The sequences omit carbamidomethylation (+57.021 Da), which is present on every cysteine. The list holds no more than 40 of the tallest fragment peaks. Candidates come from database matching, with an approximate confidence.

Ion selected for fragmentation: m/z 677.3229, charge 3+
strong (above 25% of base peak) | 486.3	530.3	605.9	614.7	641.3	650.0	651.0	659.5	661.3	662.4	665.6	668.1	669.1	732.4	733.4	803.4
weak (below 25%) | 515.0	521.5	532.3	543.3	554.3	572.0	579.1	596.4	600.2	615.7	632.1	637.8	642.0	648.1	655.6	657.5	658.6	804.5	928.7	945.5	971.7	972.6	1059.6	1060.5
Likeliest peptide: TGSRPSSQSGGGPAAAEEEVR - confident
Mods: none | Calculated mass: 2028.9461 Da | Precursor error: +0.4 ppm | Explained intensity: 51% | Measured neutral mass: 2028.947 Da | Residues the ladder does not order: T1-S9, E18-V20
Marked peaks:
y4: 532.3
y5: 661.3
y6: 732.4
y7: 803.4
y9: 971.7
y9²⁺: 486.3
y10²⁺: 515.0
y11²⁺: 543.3
y12²⁺: 572.0
b10: 945.5
b12: 1059.6
b12²⁺: 530.3
b13²⁺: 579.1
b14²⁺: 614.7
b15²⁺: 650.0
b20²⁺: 928.7
b12-H2O²⁺: 521.5
y6 13C: 733.4
y7 13C: 804.5

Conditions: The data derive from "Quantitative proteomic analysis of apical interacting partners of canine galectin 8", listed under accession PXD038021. In terms of species, the sample is from Canis lupus familiaris. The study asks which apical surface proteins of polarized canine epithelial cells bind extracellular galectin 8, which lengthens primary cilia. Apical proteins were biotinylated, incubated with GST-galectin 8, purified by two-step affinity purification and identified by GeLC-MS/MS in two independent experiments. Cleavage enzyme: trypsin. Fragmentation by CID; spectra measured on LTQ Orbitrap Elite. Fragment tolerance: 0.5 m/z.